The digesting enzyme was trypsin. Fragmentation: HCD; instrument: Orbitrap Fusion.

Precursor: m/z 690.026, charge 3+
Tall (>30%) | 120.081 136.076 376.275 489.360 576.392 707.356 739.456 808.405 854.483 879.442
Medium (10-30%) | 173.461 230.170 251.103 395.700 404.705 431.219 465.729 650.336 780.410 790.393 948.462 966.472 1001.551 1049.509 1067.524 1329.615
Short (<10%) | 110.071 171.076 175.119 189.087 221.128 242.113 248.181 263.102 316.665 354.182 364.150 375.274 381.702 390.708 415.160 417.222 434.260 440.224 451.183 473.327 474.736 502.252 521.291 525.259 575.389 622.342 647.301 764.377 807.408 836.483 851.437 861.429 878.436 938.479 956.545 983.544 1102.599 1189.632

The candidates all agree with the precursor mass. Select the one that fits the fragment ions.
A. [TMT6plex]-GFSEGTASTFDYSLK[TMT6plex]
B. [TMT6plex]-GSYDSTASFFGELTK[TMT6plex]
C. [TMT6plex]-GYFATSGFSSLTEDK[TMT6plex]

A, i.e. [TMT6plex]-GFSEGTASTFDYSLK[TMT6plex].

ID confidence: almost certain, 99%
Annotated peaks: 376.275 y1, 489.360 y2, 576.392 y3, 739.456 y4, 854.483 y5, 1001.551 y6, 1102.599 y7, 1189.632 y8, 434.260 b2, 521.291 b3, 650.336 b4, 707.356 b5, 808.405 b6, 879.442 b7, 966.472 b8, 1067.524 b9, 1329.615 b11, 983.544 y6-H2O, 790.393 b6-H2O, 861.429 b7-H2O, 948.462 b8-H2O, 1049.509 b9-H2O, 622.342 a4, 780.410 a6, 938.479 a8, 171.076 ST-H2O internal, 189.087 ST internal, 251.103 YS internal, 263.102 FD internal, 364.150 FSE internal, 451.183 STFD internal, 120.081 imm. F, 136.076 imm. Y, 230.170 intact tag